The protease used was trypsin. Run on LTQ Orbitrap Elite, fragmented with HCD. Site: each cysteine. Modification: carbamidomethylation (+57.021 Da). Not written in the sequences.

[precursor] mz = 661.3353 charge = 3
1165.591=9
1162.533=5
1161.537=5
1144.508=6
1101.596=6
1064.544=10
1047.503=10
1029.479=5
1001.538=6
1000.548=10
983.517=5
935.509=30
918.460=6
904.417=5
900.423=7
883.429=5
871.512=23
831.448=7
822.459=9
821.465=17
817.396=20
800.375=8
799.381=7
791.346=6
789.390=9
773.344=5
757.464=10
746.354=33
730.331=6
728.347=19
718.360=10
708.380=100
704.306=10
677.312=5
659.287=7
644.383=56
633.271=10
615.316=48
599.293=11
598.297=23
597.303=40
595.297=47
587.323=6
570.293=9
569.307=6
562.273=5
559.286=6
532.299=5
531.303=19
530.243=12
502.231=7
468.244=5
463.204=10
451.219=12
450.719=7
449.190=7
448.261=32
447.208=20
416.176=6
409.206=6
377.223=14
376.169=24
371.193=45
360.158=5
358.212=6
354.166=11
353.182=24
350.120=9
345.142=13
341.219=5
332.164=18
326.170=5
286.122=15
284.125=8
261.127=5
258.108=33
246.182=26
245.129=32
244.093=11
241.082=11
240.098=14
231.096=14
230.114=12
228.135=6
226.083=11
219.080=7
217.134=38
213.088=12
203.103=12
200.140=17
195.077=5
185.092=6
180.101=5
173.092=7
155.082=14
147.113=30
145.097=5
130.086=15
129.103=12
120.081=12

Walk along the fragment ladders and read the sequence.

Precursor record: m/z 661.3353 | charge 3+ | neutral mass 1980.984 Da.

y ladder (C-terminus first), start = water + proton (19.018):
y1 147.113: +128.095 = K
y2 246.182: +99.069 = V
y3 377.223: +131.041 = M
y4 448.261: +71.038 = A
y5 595.297: +147.036 = M(+15.99)
y6 708.380: +113.083 = L/I
y7 821.465: +113.085 = L/I
y8 935.509: +114.044 = N
y9 1064.544: +129.035 = E
y10 1165.591: +101.047 = T
Delta mass, final y ion to intact peptide (MH+): 816.40 = a gap, left open

We read the b series from the N-terminus, starting from a proton (1.007):
b2 258.108: +257.101 = a mass that would fit A + W, or C(+57.02) + P, or E + Q
b3 371.193: +113.085 = L/I
b4 468.244: +97.051 = P
b5 615.316: +147.072 = F
b6 746.354: +131.038 = M
b7 817.396: +71.042 = A
b? 1161.537: +344.141 = a gap, left open

Together the steps give <gap 257.101>LPFMATENLLM[Oxidation]AMVK, with each open stretch written as its mass. L stands for leucine or isoleucine, which have the same mass.

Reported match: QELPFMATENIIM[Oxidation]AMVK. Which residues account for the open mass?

257.101: QE, 257.101 by calculation
Its calculated mass is 1980.972 Da, and the precursor gives 1980.984.

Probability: 99%
What each peak is: 147.113 = y(1), 246.182 = y(2), 377.223 = y(3), 448.261 = y(4), 595.297 = y(5), 708.380 = y(6), 821.465 = y(7), 935.509 = y(8), 1064.544 = y(9), 1165.591 = y(10), 258.108 = b(2), 371.193 = b(3), 468.244 = b(4), 615.316 = b(5), 746.354 = b(6), 817.396 = b(7), 1161.537 = b(10), 129.103 = y(1)-H2O, 130.086 = y(1)-NH3, 644.383 = y(6)-CH4SO, 757.464 = y(7)-CH4SO, 871.512 = y(8)-CH4SO, 1000.548 = y(9)-CH4SO, 1101.596 = y(10)-CH4SO, 918.460 = y(16)-H2O²⁺, 240.098 = b(2)-H2O, 241.082 = b(2)-NH3, 353.182 = b(3)-H2O, 354.166 = b(3)-NH3, 451.219 = b(4)-NH3, 597.303 = b(5)-H2O, 598.297 = b(5)-NH3, 728.347 = b(6)-H2O, 799.381 = b(7)-H2O, 800.375 = b(7)-NH3, 900.423 = b(8)-H2O, 1029.479 = b(9)-H2O, 1144.508 = b(10)-NH3, 230.114 = a(2), 587.323 = a(5), 718.360 = a(6), 145.097 = internal AT-CO, 155.082 = internal AT-H2O, 173.092 = internal AT, 200.140 = internal NI-CO, 203.103 = internal TE-CO, 213.088 = internal TE-H2O, 217.134 = internal PF-CO, 219.080 = internal M[Oxidation]A, 226.083 = internal EN-H2O, 228.135 = internal NI, 231.096 = internal TE, 244.093 = internal EN, 245.129 = internal PF, 261.127 = internal IM[Oxidation], 332.164 = internal IM[Oxidation]A, 341.219 = internal NII, 345.142 = internal TEN, 350.120 = internal M[Oxidation]AM, 358.212 = internal LPF, 376.169 = internal PFM, 416.176 = internal ATEN, 447.208 = internal PFMA, 449.190 = internal M[Oxidation]AMV, 463.204 = internal IM[Oxidation]AM, 120.081 = Imm-F, 1162.533 = b(10)+i